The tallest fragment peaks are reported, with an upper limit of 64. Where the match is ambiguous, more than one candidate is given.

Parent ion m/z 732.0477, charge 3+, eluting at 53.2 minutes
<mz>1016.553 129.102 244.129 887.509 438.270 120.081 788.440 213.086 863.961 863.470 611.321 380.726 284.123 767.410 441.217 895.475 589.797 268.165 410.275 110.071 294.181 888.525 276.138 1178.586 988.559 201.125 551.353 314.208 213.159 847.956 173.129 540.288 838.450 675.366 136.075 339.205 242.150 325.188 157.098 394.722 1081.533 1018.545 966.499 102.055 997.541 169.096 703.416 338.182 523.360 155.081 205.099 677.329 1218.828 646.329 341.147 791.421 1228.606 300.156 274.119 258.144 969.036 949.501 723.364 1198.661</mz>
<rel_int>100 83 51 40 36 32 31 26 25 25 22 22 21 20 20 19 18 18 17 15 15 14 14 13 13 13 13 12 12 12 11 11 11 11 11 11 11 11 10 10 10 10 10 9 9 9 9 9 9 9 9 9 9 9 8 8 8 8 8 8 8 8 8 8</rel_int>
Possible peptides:
#1 FGSQRVLVEPDAGAGVAVM(ox)KF, 99%
Chemical formula: C98H156N26O29S
Share of listed intensity explained: 43%
Measured neutral mass: 2193.121 Da
Order not shown by the fragments: F1-G2, S3-V6, G15-V16, K20-F21
What each peak is:
  294.181 y2
  441.217 y3
  540.288 y4
  611.321 y5
  767.410 y7
  838.450 y8
  895.475 y9
  966.499 y10
  1081.533 y11
  1178.586 y12
  589.797 y12++
  205.099 b2
  338.182 b6++
  788.440 b7
  394.722 b7++
  887.509 b8
  1016.553 b9
  703.416 y7-CH4SO
  274.119 b3-H2O
  988.559 a9
  284.123 int. PDA
  341.147 int. PDAG
  102.055 Imm-E
  120.081 Imm-F

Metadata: The material is from Homo sapiens. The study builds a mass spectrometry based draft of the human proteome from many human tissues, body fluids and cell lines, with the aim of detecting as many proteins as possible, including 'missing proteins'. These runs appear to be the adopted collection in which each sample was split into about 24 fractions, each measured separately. The peptide ions were fragmented by HCD.